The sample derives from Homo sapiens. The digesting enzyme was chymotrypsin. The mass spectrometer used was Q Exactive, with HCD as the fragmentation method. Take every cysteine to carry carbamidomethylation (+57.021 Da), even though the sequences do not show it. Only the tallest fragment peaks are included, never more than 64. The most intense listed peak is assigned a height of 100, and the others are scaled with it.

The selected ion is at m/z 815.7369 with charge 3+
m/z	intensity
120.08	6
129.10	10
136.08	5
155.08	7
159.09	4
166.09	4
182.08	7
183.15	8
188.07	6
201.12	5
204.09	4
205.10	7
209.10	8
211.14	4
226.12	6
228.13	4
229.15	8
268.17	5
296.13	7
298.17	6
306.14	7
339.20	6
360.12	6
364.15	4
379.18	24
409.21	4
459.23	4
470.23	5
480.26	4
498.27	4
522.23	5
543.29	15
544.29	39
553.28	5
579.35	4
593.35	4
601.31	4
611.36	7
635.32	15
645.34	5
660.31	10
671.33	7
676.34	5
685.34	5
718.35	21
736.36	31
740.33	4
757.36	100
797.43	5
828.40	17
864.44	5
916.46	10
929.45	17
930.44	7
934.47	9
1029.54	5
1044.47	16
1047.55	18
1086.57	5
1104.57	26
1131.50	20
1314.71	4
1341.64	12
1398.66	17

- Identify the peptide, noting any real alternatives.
    HASPELTPTLGPLSDTAPPRDSW [secure, 99%]

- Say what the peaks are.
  [(155.08, "GP internal"), (159.09, "W immonium"), (183.15, "PL-CO internal"), (201.12, "LS internal"), (205.10, "y1"), (209.10, "b2"), (211.14, "PL internal"), (268.17, "LGP internal"), (296.13, "b3"), (298.17, "PLS internal"), (379.18, "y6 2+"), (522.23, "b5"), (579.35, "PTLGPL internal"), (601.31, "b12 2+"), (635.32, "b6"), (660.31, "y5"), (671.33, "y12 2+"), (718.35, "b7-H2O"), (736.36, "b7"), (740.33, "y6-NH3"), (757.36, "y6"), (828.40, "y7"), (916.46, "b9-H2O"), (929.45, "y8"), (934.47, "b9"), (1029.54, "b10-H2O"), (1044.47, "y9"), (1047.55, "b10"), (1086.57, "b11-H2O"), (1104.57, "b11"), (1131.50, "y10"), (1314.71, "b13"), (1341.64, "y12"), (1398.66, "y13")]

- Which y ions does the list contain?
  y1, y5, y6, y7, y8, y9, y10, y12 and y13.

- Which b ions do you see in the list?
  b2, b3, b5, b6, b7, b9, b10, b11, b12 and b13.